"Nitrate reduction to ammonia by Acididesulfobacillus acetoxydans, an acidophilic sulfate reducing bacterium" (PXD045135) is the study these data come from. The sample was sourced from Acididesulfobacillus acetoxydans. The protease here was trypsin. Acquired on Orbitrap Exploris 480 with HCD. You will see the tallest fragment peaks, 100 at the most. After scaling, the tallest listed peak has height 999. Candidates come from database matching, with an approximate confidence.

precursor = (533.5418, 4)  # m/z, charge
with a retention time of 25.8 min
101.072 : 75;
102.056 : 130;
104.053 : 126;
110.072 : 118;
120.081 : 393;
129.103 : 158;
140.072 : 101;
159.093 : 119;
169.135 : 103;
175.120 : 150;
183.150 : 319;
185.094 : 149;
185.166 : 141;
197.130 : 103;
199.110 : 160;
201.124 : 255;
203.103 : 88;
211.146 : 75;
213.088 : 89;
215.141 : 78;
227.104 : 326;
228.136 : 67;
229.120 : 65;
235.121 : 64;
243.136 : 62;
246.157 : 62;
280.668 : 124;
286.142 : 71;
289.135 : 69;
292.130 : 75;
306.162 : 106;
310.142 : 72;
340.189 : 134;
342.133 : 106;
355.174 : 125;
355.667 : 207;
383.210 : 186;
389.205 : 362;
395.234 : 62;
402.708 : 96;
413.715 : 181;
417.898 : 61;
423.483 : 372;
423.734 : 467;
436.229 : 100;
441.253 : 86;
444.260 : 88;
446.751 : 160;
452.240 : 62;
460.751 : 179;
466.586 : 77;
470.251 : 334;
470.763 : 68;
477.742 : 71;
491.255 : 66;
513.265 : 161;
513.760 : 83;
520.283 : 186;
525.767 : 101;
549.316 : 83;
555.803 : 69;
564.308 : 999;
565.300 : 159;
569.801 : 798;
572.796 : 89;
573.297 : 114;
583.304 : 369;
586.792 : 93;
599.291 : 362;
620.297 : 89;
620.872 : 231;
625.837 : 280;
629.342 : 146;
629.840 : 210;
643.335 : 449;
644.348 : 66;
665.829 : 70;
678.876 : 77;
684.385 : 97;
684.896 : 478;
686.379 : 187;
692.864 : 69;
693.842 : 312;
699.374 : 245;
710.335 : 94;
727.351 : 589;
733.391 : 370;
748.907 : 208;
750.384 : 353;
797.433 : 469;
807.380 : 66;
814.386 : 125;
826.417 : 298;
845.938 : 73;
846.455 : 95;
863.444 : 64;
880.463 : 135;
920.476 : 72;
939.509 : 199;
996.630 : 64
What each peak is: 175.120 [y1+] | 280.668 [y5++] | 444.260 [y8++] | 625.837 [y11++] | 699.374 [y12++] | 466.586 [y12+++] | 748.907 [y13++] | 797.433 [y14++] | 564.308 [y15+++] | 213.088 [b2-H2O+] | 310.142 [b3-H2O+] | 520.283 [b5-H2O+] | 102.056 [a1+] | 203.103 [a2+] | 441.253 [internal PPVF] | 110.072 [H immonium] | 120.081 [F immonium]
Match: ETPIPPVFPEHVIDASARR
Reliability: very likely
Not ruled out: none in contention
Modified residues: none; Chemical formula: C96H151N27O28; Mass error: +7.5 ppm; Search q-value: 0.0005; Protein match: AsnC-type helix-turn-helix domain protein (DEACI_1877, A0A8S0WNC4); Position in protein: 142-160; Measured neutral mass: 2130.138 Da; Order not fixed by the main ion series: E1-I4, P9-H11, V12-D14, A15-R18
Probable second peptide in the scan: IGAGHLHPHFAFVDPELVQESHAR (5+, m/z 533.68): 246.157 [y2+] | 436.229 [b5+] | 470.251 [y4+] | 549.316 [b6+] | 599.291 [y5+] | 686.379 [b7+] | 727.351 [y6+] | 826.417 [y7+] | 939.509 [y8+]